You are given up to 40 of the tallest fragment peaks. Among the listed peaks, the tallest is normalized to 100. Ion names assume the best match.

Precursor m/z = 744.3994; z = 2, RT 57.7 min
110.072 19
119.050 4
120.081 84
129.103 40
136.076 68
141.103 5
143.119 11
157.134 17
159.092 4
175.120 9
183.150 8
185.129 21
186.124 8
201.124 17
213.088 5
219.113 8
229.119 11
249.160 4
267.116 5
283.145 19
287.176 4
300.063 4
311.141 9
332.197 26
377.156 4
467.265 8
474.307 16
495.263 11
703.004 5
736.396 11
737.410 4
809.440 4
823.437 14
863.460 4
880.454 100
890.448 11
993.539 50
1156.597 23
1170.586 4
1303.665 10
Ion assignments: imm. F (120.081), imm. Y (136.076), a(2) (157.134), y(1) (175.120), b(2) (185.129), int SI (201.124), int FY-CO (283.145), int FY (311.141), b(3) (332.197), a(4) (467.265), y(4) (474.307), b(4) (495.263), y(6) (736.396), y(7) (823.437), y(8) (880.454), y(9) (993.539), y(10) (1156.597), y(11) (1303.665)
Peptide matches:
* ALFYLGSFDSIVR	0.99
PTMs: none | Calculated monoisotopic mass: 1486.7820 Da | Intensity explained: 74% | Cleavages seen: 8 of 12 | Organism: Homo sapiens | Observed mass: 1486.784 Da

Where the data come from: The origin of the sample is Homo sapiens. Fragmentation = HCD.